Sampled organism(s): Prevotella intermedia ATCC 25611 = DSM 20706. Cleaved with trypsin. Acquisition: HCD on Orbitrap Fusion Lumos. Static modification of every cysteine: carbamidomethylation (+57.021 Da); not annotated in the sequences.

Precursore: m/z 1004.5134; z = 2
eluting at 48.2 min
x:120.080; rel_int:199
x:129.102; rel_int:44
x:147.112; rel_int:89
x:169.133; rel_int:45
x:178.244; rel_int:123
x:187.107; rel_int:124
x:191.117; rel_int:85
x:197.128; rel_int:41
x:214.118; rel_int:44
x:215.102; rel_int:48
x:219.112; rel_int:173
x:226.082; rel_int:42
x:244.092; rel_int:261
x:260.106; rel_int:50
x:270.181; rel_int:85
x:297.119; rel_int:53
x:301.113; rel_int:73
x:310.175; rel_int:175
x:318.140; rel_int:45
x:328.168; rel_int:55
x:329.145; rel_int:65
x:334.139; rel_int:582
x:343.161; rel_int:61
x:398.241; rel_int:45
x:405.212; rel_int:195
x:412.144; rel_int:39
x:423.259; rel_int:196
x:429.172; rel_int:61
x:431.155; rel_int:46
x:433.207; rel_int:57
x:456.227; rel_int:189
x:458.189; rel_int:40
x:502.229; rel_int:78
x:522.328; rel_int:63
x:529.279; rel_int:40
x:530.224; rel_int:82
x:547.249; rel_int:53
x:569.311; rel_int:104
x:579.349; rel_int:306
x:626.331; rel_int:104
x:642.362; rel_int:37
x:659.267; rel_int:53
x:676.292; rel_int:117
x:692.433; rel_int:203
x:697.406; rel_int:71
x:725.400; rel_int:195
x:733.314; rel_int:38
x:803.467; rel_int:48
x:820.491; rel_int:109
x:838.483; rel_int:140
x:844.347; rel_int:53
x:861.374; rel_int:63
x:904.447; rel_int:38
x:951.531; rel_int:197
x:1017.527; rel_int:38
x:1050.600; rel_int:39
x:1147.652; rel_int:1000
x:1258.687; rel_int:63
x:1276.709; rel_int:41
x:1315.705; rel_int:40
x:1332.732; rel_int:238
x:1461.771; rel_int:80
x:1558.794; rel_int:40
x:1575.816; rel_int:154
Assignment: FADVNEGQPVMQIGVLYK (99%)
PTMs: none | Molecular formula: C91H142N22O27S | Calculated mass: 2007.0135 Da | Error: -0.6 ppm | Intensity explained: 87% | Backbone bonds with an ion: 16 of 17 | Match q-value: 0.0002 | Measured neutral mass: 2007.012 Da | Residues whose order the peaks leave open: F1-A2
Annotation:
m/z 147.11: y1 +K
m/z 310.18: y2 +Y
m/z 423.26: y3 +L
m/z 522.33: y4 +V
m/z 579.35: y5 +G
m/z 692.43: y6 +I
m/z 820.49: y7 +Q
m/z 951.53: y8 +M
m/z 1050.60: y9 +V
m/z 1147.65: y10 +P
m/z 1332.73: y12 +GQ
m/z 1461.77: y13 +E
m/z 1575.82: y14 +N
m/z 219.11: b2 +FA
m/z 334.14: b3 +D
m/z 433.21: b4 +V
m/z 547.25: b5 +N
m/z 676.29: b6 +E
m/z 733.31: b7 +G
m/z 861.37: b8 +Q
m/z 129.10: y1-H2O
m/z 803.47: y7-NH3
m/z 1258.69: y11-NH3
m/z 1315.71: y12-NH3
m/z 1558.79: y14-NH3
m/z 530.22: b5-NH3
m/z 659.27: b6-NH3
m/z 844.35: b8-NH3
m/z 191.12: a2
m/z 405.21: a4
m/z 169.13: int(PV-CO)
m/z 187.11: int(DV-CO)
m/z 197.13: int(PV)
m/z 214.12: int(VN)
m/z 215.10: int(DV)
m/z 226.08: int(NE-H2O)
m/z 244.09: int(NE)
m/z 260.11: int(MQ)
m/z 270.18: int(IGV)
m/z 301.11: int(NEG)
m/z 328.17: int(PVM)
m/z 329.15: int(DVN)
m/z 343.16: int(VNE)
m/z 398.24: int(QIGV)
m/z 429.17: int(NEGQ)
m/z 456.23: int(QPVM)
m/z 458.19: int(DVNE)
m/z 569.31: int(PVMQI)
m/z 626.33: int(PVMQIG)
m/z 120.08: immonium F